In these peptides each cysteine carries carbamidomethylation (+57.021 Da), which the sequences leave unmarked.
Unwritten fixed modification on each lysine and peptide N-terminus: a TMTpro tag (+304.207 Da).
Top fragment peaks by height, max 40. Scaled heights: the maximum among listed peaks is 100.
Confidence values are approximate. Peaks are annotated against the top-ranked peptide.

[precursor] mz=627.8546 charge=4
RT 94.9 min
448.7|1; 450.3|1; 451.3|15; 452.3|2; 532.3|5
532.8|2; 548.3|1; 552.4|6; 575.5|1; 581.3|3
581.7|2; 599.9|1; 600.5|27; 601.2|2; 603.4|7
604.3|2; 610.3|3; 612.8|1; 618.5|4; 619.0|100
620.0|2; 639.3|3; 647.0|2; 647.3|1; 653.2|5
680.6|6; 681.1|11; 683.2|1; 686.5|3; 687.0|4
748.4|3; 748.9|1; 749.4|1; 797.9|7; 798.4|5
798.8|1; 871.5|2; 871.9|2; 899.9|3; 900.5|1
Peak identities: 451.3 = y1 +K, 552.4 = y2 +T, 639.3 = y3 +S, 748.4 = b7^2, 797.9 = b8^2 +V, 871.5 = b9^2 +F, 899.9 = b10^2 +G, 452.3 = y1 iso1
Candidates, best first:
#1 KTYTFDMVFGASTK [probable]
Formula: C97[13C]21H185N19[15N]6O31S
Error: -0.9 ppm
Backbone bonds with an ion: 7 of 13
From protein: Kinesin-like protein KIF11 (KIF11, P52732)
Precursor neutral mass: 2507.389 Da
Stretches of unproven order: K1-M7

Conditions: Source organism: Homo sapiens. Conditions of this sample: strain: Ramos; material: cells; extract: streptavidin enrichment of probe-labelled proteins (protein-directed ABPP); method: TMT multiplex, MS3, Orbitrap; multiplexed conditions: DMSO or competitors FWG-1A, FWG-1B, FWG-2A, FWG-2B (50 µM, 3 h) followed by alkyne probes FWG-3A, FWG-3B, FWG-4A, FWG-4B (10 µM, 1 h); fraction: 01. The proteins had been digested by trypsin. MS2 fragmentation method: CID. MS2 resolution: low (0.5 m/z tolerance).